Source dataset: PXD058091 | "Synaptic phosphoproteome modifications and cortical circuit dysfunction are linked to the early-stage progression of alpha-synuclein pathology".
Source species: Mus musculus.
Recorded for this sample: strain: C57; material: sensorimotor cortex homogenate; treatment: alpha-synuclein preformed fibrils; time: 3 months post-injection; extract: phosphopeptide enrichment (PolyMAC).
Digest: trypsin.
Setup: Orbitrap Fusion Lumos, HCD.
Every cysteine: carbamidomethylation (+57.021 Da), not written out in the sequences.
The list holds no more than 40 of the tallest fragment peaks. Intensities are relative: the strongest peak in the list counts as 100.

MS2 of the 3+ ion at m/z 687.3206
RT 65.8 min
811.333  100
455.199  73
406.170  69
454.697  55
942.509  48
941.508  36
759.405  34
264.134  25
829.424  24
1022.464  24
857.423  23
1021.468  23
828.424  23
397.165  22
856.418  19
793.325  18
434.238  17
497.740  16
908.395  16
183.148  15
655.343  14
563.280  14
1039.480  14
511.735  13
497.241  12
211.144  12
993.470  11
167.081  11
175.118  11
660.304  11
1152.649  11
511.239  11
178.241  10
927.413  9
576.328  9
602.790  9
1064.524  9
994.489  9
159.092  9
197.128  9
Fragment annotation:
| m/z | ion |
|---|---|
| 159.092 | imm(W) |
| 183.148 | int PL-CO |
| 197.128 | int PV |
| 211.144 | int PL |
| 397.165 | b7-H2O^2 |
| 406.170 | b7^2 |
| 434.238 | y3 |
| 454.697 | b8^2 |
| 511.239 | b9^2 |
| 511.735 | y8-NH3^2 |
| 563.280 | y4 |
| 576.328 | y10-H3PO4^2 |
| 759.405 | y6 |
| 793.325 | b7-H2O |
| 811.333 | b7 |
| 828.424 | y7-H3PO4 |
| 829.424 | y7-H3PO4+i |
| 908.395 | b8 |
| 941.508 | y8-H3PO4 |
| 993.470 | a9 |
| 1021.468 | b9 |
| 1022.464 | y8-NH3 |
| 1039.480 | y8 |
Assignment: HRGSEEDPLLS[+79.9663]PVETWK
Posterior probability: 90%
Other candidates: none close
PTMs: phosphorylation on S11
Elemental formula: C87H135N24O32P
Monoisotopic mass: 2058.9412 Da
Precursor error: -0.6 ppm
Matched intensity: 64%
Bond coverage: 6 of 16
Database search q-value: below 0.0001
Organism: Mus musculus
Measured neutral mass: 2058.940 Da